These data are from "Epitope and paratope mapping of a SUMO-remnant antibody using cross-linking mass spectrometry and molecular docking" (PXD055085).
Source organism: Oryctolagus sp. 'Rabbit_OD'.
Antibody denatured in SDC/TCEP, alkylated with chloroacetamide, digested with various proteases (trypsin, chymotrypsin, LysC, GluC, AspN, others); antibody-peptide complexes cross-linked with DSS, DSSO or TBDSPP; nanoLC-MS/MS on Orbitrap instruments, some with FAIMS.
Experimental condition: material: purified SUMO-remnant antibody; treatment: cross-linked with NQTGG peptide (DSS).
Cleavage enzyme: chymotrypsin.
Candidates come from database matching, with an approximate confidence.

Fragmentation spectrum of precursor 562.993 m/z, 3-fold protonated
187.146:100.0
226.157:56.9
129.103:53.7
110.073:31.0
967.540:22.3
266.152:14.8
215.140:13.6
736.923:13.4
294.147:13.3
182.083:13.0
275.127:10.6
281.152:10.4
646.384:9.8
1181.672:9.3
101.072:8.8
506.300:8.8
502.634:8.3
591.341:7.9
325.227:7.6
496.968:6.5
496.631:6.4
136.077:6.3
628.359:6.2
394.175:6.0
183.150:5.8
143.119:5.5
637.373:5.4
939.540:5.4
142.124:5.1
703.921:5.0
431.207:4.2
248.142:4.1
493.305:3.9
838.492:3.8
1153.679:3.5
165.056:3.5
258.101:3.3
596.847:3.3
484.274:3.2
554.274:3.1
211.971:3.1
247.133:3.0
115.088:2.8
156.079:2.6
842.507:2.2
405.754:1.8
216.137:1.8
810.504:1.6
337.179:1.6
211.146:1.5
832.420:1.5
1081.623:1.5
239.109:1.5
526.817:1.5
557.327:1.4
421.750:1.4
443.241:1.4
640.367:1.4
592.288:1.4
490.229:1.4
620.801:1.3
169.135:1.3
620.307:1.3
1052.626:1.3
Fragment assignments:
187.146,a2
215.140,b2
736.923,y13++
182.083,y1
281.152,y2
1181.672,b11
101.072,immonium Q
506.300,y4
591.341,b11++
325.227,internal-PKV
136.077,immonium Y
939.540,b9
703.921,b13++
1153.679,a11
484.274,b5-NH3
526.817,b10++
421.750,b8++
1052.626,b10
Best candidate: TISKARGQPLEPKVY - secure, 99%
Chemical formula: C76H127N21O22; Calculated monoisotopic mass: 1685.9465 Da; Bonds covered: 7 of 14; Neutral mass: 1685.957 Da; Specificity: one end was not made by the enzyme